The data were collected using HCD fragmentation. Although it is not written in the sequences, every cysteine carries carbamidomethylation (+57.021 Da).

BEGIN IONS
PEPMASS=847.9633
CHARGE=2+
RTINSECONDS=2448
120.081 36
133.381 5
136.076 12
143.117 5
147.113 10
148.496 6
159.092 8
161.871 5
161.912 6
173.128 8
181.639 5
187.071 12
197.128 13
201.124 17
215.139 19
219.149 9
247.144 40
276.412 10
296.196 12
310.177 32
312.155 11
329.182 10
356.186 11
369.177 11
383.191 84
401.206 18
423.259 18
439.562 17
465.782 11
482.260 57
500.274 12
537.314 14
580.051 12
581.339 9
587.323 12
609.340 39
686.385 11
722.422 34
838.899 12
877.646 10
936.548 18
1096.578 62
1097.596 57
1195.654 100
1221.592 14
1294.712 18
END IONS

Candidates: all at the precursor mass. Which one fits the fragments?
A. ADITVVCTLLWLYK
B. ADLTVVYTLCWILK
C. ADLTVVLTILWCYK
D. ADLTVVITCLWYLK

Choice A, ADITVVCTLLWLYK.

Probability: 0.99
Labelled peaks:
* 136.076 = imm Y
* 147.113 = y1
* 159.092 = imm W
* 173.128 = int(TV-CO)
* 187.071 = b2
* 197.128 = int(IT-H2O)
* 201.124 = int(TV)
* 215.139 = int(IT)
* 310.177 = y2
* 383.191 = b4-H2O
* 401.206 = b4
* 423.259 = y3
* 482.260 = b5-H2O
* 500.274 = b5
* 581.339 = b6-H2O
* 609.340 = y4
* 722.422 = y5
* 936.548 = y7
* 1096.578 = y8
* 1195.654 = y9
* 1294.712 = y10